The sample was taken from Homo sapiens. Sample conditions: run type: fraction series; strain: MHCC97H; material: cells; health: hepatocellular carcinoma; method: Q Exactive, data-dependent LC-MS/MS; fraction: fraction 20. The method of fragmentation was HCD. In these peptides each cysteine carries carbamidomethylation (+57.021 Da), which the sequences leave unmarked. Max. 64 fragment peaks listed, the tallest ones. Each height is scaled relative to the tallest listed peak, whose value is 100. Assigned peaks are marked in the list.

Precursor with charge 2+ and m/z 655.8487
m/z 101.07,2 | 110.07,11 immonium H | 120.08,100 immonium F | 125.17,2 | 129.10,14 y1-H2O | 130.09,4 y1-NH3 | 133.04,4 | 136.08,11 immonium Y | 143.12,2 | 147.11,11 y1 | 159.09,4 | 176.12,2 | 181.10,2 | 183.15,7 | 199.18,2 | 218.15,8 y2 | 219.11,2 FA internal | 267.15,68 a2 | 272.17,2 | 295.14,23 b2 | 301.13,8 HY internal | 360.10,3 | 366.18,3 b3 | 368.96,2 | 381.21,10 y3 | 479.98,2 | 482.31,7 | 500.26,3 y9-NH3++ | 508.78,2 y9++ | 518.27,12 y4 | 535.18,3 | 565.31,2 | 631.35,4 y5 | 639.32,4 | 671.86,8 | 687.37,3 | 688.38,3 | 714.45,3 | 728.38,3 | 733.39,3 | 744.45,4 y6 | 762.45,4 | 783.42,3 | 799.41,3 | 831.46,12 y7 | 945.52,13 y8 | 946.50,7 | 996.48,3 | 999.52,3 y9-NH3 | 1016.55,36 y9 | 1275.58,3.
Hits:
- FFANSLLHYAK (very high, 99%)
PTMs: none | Formula: C64H91N15O15 | Monoisotopic mass: 1309.6819 Da | Error: +0.7 ppm | Share of listed intensity explained: 78% | Cleavages seen: 9 of 10 | Protein: FIGNL1-interacting regulator of recombination and mitosis (FIRRM, Q9NSG2) | Residues: 251-261 | Species: Homo sapiens | Precursor neutral mass: 1309.683 Da | Order not fixed by the main ion series: none